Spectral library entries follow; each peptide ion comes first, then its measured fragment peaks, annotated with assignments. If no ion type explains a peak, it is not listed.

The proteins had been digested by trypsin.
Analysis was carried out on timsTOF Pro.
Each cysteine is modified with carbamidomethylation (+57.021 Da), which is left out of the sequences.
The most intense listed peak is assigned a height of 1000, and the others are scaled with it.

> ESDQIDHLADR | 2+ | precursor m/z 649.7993
726.3479 / 1000 "y6"
611.3184 / 719 "y5"
641.2920 / 616 "p-H2O^2 13C"
640.7917 / 598 "p-H2O^2"
839.4272 / 369 "y7"
585.2734 / 337 "y10^2"
331.1205 / 294 "SDQ internal"
361.1757 / 273 "y3"
332.1038 / 239 "b3"
950.4679 / 158 "y8-NH3"
1152.5239 / 147 "y10-NH3"
474.2596 / 144 "y4"
576.7642 / 134 "y10-NH3^2"
Match probability: 0.99

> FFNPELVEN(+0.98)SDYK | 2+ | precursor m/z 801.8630
855.3664 / 1000 "y7"
1194.5394 / 929 "y10"
295.1412 / 732 "b2"
597.7761 / 544 "y10^2"
756.2922 / 489 "y6"
627.2527 / 479 "y5"
267.1481 / 396 "a2"
512.2299 / 291 "y4"
409.1820 / 278 "b3"
654.8022 / 261 "y11^2"
618.2534 / 237 "b5-NH3"
738.2827 / 231 "y6-H2O"
1309.5812 / 201 "y11 13C"
968.4581 / 172 "y8"
1308.5884 / 149 "y11"
Match probability: 0.99

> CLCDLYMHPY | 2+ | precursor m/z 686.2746
1098.4329 / 1000 "y8"
938.3990 / 724 "y7"
279.1314 / 683 "y2"
710.2927 / 530 "y5"
246.1235 / 503 "a2"
549.1742 / 465 "b4"
823.3684 / 405 "y6"
416.1912 / 324 "y3"
662.2584 / 308 "b5"
434.1437 / 221 "b3"
531.1648 / 204 "b4-H2O"
406.1557 / 195 "a3"
1211.5024 / 187 "y9"
398.1776 / 178 "y3-H2O"
Match probability: 0.99